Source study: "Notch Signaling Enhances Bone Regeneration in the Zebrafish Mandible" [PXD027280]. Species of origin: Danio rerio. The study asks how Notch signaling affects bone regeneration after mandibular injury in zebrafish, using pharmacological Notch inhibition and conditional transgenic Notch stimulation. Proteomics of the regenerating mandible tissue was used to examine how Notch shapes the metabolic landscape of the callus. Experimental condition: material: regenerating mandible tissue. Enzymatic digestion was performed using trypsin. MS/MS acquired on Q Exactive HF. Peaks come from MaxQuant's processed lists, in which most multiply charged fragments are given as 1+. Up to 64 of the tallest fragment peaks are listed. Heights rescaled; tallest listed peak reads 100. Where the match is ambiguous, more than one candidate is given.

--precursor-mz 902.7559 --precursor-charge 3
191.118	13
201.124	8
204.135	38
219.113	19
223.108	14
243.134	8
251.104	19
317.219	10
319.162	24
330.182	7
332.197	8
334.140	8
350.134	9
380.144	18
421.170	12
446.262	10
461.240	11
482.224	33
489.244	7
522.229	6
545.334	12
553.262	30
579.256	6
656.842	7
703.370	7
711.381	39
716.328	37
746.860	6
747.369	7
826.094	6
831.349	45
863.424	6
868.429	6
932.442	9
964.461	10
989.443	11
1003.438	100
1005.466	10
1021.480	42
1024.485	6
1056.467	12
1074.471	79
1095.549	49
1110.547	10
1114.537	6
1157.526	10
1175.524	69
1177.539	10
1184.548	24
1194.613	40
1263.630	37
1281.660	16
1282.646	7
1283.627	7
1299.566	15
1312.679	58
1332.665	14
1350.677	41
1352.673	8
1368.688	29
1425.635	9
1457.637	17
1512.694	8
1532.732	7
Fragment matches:
* 204.135 = y2 +GK
* 319.162 = y3 +D
* 482.224 = y4 +Y
* 553.262 = y5 +A
* 716.328 = y6 +Y
* 831.349 = y7 +D
* 1003.438 = y9 +TA
* 1074.471 = y10 +A
* 1175.524 = y11 +T
* 1425.635 = y13 +SY
* 219.113 = b2 +FA
* 332.197 = b3 +I
* 461.240 = b4 +E
* 711.381 = b6 +IH
* 1095.549 = b10
* 1194.613 = b11 +V
* 1281.660 = b12 +S
* 1368.688 = b13 +S
* 1056.467 = y10-18
* 1157.526 = y11-18
* 579.256 = y11-18^2+
* 989.443 = y19-18^2+
* 1263.630 = b12-18
* 1350.677 = b13-18
* 191.118 = a2
* 223.108 = int. SY-28
* 243.134 = int. IE
* 251.104 = int. SY
* 350.134 = int. ADY
* 421.170 = int. ADYA
Peptide matches:
#1 FAIEIHPTGEVSSYTATADYAYDGK: 0.99
Mods: none | Molecular formula: C122H176N28O42 | Theoretical neutral mass: 2705.2497 Da | Error: -1.4 ppm | Explained intensity: 68% | Bond coverage: 17 of 24 | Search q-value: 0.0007 | Species: Danio rerio | Measured neutral mass: 2705.246 Da | Order not fixed by the main ion series: F1-A2, I5-H6, P7-E10, T17-A18, G24-K25